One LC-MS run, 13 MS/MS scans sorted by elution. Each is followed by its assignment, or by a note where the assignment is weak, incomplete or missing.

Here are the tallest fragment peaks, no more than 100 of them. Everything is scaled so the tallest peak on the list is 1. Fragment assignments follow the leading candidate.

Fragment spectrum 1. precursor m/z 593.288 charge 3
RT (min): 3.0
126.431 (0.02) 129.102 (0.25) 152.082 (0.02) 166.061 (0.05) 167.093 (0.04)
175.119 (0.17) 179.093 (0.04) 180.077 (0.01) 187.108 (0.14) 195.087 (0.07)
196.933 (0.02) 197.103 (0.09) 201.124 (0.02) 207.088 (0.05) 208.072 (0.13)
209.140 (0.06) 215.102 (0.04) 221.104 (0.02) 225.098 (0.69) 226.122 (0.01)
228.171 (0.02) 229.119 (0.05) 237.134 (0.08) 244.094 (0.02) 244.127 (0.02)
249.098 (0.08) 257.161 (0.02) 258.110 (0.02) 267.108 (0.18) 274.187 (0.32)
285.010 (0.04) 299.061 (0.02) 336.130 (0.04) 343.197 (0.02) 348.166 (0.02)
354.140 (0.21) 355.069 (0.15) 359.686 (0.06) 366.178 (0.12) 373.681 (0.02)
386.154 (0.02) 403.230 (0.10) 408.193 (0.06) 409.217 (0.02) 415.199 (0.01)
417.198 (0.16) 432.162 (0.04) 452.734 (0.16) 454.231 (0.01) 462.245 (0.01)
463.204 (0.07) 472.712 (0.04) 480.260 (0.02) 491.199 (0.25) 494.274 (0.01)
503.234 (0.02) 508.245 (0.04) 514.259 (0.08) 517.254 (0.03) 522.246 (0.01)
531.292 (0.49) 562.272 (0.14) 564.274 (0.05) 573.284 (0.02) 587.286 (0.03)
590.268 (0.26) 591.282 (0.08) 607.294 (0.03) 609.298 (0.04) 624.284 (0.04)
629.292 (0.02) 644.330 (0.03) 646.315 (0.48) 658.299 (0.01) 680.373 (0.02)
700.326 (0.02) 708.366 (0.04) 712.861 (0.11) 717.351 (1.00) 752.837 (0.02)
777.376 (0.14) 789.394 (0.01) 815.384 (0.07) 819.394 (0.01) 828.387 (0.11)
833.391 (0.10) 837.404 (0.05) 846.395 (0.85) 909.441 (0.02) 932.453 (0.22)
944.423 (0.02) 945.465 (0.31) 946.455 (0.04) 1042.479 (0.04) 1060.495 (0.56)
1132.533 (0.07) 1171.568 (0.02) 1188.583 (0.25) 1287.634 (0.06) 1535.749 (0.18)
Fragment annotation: nothing assigned
Likeliest peptide: unknown
Precursor neutral mass: 1776.842 Da

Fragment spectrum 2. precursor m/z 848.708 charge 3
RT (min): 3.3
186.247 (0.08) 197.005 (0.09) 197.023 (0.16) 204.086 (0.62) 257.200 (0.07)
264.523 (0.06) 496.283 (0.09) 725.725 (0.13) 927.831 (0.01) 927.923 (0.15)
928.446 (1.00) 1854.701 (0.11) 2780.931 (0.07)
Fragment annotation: nothing assigned
Likeliest peptide: not identified
Precursor neutral mass: 2543.102 Da

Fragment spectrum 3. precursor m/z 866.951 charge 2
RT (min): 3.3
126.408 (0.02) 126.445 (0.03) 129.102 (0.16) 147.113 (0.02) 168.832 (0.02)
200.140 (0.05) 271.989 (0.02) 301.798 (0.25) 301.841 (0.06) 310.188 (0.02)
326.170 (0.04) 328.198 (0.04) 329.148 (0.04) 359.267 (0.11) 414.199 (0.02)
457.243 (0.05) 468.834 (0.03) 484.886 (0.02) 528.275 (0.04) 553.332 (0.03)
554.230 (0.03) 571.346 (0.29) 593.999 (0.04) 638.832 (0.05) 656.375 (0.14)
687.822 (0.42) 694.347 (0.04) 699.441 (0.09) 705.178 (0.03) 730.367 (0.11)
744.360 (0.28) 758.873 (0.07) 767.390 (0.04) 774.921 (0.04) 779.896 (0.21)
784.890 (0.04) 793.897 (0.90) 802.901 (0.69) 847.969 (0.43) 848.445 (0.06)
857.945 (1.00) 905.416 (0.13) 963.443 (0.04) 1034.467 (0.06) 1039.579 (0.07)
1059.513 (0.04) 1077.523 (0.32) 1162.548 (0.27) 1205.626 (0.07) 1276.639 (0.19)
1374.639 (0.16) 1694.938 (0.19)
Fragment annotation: nothing assigned
Likeliest peptide: unidentified
Precursor neutral mass: 1731.887 Da

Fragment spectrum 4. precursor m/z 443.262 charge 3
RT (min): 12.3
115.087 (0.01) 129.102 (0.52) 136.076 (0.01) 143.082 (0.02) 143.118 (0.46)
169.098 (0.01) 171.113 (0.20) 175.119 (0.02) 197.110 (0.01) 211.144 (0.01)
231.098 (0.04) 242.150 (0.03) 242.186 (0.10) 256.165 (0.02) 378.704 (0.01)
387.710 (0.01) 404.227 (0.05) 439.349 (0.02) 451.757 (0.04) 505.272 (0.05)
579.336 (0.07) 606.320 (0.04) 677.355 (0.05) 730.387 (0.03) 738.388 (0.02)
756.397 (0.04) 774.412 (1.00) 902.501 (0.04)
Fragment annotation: y1 +R = 175.12 | y4 +GTA = 404.23 | y5 +T = 505.27 | y6 +T = 606.32 | y7 +A = 677.36 | y8 +P = 774.41 | y8^2 = 387.71 | y9 +K = 902.50 | y9^2 = 451.76 | y12^2 +AAL = 579.34 | b2 +AV = 171.11 | b3 +A = 242.15 | y8-H2O = 756.40 | y8-H2O^2 = 378.70 | a2 = 143.12 | int. AA-CO = 115.09 | int. AA = 143.08 | int. PA = 169.10 | int. LK = 242.19 | int. AAL = 256.17
Likeliest peptide: AVAALKPATTGTAR
Conf.: fairly high
Precursor neutral mass: 1326.764 Da

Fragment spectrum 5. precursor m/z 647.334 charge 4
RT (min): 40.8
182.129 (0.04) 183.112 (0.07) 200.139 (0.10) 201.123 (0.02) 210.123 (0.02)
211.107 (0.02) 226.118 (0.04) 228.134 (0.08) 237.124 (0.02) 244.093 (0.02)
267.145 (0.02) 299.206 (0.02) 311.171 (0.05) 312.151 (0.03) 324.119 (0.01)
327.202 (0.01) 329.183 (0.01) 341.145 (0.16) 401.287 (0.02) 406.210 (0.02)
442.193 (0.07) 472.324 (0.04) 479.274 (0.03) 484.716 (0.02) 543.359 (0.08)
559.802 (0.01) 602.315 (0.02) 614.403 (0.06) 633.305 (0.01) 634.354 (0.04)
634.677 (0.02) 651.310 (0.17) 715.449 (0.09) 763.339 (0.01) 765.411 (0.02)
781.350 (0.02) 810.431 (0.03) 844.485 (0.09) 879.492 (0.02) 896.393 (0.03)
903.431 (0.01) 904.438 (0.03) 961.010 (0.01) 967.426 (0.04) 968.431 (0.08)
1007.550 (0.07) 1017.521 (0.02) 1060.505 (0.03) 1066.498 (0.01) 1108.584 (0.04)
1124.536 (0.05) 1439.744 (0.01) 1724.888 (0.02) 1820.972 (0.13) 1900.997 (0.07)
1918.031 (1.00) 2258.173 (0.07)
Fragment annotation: nothing assigned
Likeliest peptide: no peptide assigned
Precursor neutral mass: 2585.307 Da

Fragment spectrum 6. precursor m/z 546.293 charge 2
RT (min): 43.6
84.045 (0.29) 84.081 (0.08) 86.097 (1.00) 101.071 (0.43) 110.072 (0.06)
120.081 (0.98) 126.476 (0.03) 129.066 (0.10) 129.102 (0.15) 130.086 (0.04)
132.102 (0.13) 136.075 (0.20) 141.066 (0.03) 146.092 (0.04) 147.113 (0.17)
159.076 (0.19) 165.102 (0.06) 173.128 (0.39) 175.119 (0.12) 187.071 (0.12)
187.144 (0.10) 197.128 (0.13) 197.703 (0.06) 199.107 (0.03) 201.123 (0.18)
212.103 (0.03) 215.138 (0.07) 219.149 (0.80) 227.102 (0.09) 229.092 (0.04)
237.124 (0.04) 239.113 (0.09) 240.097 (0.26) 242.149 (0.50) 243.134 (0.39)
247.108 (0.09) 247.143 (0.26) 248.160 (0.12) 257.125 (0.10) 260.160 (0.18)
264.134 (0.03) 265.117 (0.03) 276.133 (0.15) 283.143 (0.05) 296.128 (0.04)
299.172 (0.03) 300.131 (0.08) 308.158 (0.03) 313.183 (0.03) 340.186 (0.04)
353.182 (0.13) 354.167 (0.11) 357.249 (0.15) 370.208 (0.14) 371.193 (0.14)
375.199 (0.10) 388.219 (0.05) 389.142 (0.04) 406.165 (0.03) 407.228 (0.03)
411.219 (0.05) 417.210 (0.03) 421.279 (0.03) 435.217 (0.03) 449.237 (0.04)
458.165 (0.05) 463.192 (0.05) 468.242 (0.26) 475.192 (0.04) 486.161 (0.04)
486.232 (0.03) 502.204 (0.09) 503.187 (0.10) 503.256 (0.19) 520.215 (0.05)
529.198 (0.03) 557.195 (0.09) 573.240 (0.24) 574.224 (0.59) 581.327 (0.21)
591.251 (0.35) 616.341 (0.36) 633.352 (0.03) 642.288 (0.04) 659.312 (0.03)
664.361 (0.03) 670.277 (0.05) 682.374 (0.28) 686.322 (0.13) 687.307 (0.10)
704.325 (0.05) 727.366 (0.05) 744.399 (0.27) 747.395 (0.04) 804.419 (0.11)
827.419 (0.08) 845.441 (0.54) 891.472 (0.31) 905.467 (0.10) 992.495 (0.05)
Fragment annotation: y1 +K = 147.11 | y2 +T = 248.16 | y3 +Y = 411.22 | y4 +G = 468.24 | y5 +I = 581.33 | y6 +T = 682.37 | y7 +Y = 845.44 | y8 +F = 992.50 | b2 +VF = 247.14 | y1-H2O = 129.10 | y1-NH3 = 130.09 | y6-H2O = 664.36 | y7-H2O = 827.42 | a2 = 219.15 | immonium K-NH3 = 84.08 | immonium L/I = 86.10 | immonium F = 120.08 | immonium Y = 136.08
Likeliest peptide: VFYTIGYTK
Conf.: high
Precursor neutral mass: 1090.571 Da
Probably co-isolated: SLFQIQAER (2+, m/z 546.30): y1 = 175.12 | b2 = 201.12 | y3 = 375.20 | y4 = 503.26 | y5 = 616.34 | y6 = 744.40

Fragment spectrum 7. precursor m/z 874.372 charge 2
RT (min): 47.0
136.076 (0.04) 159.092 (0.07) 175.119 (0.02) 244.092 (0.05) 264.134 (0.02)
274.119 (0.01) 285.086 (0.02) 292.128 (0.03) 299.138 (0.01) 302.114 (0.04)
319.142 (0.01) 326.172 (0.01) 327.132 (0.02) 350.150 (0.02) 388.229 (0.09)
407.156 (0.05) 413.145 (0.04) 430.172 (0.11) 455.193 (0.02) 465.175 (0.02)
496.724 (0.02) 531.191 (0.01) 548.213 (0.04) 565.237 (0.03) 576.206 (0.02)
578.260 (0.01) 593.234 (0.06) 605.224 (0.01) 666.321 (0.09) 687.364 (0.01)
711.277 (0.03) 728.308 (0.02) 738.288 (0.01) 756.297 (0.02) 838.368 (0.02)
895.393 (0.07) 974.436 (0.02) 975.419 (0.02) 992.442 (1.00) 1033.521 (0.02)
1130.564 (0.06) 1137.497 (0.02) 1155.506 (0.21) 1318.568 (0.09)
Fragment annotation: nothing assigned
Likeliest peptide: none found
Precursor neutral mass: 1746.729 Da

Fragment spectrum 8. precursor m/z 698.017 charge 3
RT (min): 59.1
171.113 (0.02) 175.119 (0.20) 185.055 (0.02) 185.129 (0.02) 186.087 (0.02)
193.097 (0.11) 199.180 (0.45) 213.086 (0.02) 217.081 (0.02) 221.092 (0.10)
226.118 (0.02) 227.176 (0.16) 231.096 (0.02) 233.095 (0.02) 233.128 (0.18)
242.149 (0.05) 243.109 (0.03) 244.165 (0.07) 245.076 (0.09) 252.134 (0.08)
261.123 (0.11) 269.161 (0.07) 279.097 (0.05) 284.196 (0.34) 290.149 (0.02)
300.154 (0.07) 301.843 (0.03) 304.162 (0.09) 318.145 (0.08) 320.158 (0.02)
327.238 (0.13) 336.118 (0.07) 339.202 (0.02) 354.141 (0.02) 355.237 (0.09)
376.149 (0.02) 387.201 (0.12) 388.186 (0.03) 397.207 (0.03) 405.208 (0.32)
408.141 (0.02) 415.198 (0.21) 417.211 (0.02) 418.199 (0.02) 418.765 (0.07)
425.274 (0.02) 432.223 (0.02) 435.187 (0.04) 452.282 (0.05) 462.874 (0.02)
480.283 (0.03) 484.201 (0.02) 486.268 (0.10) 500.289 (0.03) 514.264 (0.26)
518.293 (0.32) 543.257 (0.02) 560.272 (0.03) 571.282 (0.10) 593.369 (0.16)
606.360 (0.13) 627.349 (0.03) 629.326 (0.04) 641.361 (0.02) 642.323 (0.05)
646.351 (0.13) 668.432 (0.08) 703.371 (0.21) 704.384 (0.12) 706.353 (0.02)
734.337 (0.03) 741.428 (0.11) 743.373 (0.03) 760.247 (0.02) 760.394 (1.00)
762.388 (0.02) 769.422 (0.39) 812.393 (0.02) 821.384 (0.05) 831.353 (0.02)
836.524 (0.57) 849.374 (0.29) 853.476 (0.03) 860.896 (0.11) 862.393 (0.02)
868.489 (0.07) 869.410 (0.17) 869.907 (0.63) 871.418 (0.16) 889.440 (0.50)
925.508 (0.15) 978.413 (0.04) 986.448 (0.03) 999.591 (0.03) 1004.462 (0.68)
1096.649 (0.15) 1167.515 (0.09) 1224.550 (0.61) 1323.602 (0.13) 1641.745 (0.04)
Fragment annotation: nothing assigned
Likeliest peptide: no reliable match
Precursor neutral mass: 2091.029 Da

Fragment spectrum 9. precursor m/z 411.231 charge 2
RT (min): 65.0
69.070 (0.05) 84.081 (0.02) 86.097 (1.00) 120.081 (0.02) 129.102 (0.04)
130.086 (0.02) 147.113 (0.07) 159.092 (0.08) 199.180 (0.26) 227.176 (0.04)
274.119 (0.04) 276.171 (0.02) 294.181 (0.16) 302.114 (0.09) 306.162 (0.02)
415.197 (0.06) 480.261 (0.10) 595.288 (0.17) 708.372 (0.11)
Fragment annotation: nothing assigned
Likeliest peptide: no reliable match
Precursor neutral mass: 820.447 Da

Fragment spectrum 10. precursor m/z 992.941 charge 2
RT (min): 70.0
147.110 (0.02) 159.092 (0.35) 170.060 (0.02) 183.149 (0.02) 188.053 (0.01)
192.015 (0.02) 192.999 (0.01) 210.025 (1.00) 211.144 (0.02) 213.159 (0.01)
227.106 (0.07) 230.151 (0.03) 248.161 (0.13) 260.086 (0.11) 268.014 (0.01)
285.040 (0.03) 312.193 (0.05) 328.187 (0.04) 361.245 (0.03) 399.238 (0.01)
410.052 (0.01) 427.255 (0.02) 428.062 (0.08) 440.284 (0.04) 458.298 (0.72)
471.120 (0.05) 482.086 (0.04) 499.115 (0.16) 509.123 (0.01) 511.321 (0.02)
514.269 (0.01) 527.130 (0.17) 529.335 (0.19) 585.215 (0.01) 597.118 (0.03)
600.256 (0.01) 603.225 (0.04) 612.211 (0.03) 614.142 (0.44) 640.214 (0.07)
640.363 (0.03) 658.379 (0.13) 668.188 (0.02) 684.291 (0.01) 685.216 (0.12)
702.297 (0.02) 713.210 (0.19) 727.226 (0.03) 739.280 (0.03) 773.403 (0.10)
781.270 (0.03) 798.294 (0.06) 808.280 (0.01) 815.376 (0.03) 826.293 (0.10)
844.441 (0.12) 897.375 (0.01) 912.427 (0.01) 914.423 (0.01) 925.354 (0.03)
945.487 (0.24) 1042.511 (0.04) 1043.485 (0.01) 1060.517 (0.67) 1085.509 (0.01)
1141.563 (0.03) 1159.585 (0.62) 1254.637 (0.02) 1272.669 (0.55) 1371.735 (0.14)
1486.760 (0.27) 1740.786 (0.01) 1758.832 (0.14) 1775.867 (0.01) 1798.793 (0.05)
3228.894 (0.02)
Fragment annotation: nothing assigned
Likeliest peptide: unidentified
Precursor neutral mass: 1983.867 Da

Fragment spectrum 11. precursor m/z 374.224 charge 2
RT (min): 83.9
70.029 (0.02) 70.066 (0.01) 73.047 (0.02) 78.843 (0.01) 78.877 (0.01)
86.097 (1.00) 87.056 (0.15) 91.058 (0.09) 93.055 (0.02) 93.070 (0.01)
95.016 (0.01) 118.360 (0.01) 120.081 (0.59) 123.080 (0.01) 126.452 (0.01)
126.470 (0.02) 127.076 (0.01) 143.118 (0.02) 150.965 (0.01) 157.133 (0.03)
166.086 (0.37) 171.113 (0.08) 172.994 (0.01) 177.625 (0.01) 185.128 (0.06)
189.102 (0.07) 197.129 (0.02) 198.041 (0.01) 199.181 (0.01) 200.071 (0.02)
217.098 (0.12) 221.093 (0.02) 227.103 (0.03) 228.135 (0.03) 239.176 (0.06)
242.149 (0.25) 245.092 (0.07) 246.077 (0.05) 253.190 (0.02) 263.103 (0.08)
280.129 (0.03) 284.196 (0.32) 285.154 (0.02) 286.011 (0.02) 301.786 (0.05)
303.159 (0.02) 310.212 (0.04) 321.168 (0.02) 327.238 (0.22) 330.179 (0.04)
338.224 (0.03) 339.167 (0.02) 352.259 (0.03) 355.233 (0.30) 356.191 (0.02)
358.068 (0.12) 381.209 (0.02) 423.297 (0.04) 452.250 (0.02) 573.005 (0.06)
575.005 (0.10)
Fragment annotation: nothing assigned
Likeliest peptide: unassigned
Precursor neutral mass: 746.433 Da

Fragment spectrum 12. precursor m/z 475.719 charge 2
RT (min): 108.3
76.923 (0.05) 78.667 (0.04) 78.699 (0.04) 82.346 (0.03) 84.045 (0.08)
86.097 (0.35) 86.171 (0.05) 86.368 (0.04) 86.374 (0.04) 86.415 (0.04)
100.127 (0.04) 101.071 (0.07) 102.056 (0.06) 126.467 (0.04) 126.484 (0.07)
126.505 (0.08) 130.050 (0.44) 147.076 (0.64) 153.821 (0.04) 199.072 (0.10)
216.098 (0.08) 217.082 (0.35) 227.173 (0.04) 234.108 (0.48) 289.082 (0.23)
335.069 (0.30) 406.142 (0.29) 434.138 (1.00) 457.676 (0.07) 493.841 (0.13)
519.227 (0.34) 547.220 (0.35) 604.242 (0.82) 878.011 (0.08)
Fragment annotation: nothing assigned
Likeliest peptide: unknown
Precursor neutral mass: 949.423 Da

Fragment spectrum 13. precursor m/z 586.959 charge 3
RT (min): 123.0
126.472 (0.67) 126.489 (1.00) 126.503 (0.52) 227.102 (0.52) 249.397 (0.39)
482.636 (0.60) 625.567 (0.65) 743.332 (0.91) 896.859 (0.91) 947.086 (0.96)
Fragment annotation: nothing assigned
Likeliest peptide: unassigned
Precursor neutral mass: 1757.855 Da

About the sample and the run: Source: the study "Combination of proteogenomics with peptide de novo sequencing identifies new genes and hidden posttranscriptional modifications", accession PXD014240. Sample species: Sordaria macrospora. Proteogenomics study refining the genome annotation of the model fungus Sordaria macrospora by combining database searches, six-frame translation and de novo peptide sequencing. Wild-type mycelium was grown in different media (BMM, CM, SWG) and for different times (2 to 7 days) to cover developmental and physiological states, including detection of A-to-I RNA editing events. The enzyme used for digestion was trypsin.